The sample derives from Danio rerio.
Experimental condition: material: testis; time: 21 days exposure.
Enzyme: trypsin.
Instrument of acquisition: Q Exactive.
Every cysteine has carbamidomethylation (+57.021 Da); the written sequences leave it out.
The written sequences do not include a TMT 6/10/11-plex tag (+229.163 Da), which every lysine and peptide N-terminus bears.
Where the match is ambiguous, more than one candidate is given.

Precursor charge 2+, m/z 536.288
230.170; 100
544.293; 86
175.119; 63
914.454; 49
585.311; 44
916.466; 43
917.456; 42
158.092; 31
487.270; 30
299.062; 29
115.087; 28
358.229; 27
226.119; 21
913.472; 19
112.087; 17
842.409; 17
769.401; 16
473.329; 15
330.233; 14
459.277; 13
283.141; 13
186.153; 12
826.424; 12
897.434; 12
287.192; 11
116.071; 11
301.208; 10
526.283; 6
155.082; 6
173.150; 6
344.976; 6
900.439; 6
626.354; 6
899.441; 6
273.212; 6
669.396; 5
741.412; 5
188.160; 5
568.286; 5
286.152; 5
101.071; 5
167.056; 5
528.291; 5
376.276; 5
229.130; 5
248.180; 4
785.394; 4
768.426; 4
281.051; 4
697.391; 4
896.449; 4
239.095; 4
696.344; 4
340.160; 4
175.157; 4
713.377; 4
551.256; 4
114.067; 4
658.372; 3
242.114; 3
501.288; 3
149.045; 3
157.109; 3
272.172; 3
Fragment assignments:
m/z 175.119: y1
m/z 528.291: y5
m/z 585.311: y6
m/z 785.394: y8
m/z 287.192: b1
m/z 358.229: b2
m/z 487.270: b3
m/z 544.293: b4
m/z 769.401: b6
m/z 826.424: b7
m/z 157.109: y1-H2O
m/z 158.092: y1-NH3
m/z 229.130: y2-NH3
m/z 286.152: y3-NH3
m/z 568.286: y6-NH3
m/z 696.344: y7-H2O
m/z 526.283: b4-H2O
m/z 330.233: a2
m/z 459.277: a3
m/z 741.412: a6
m/z 155.082: GP internal
m/z 226.119: PQ internal
m/z 283.141: GPQ internal
m/z 340.160: GPQG internal
m/z 101.071: immonium Q
m/z 112.087: immonium R-NH3
m/z 230.170: cleaved tag
Sequence: GAEGPQGAR
P(correct): 0.99
Mods: only the fixed ones
Share of listed intensity explained: 58%
Backbone bonds with an ion: 7 of 8
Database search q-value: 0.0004
Protein match: Chihuahua (col1a1a, Q6U1J5)
Position in protein: 346-354
Species: Danio rerio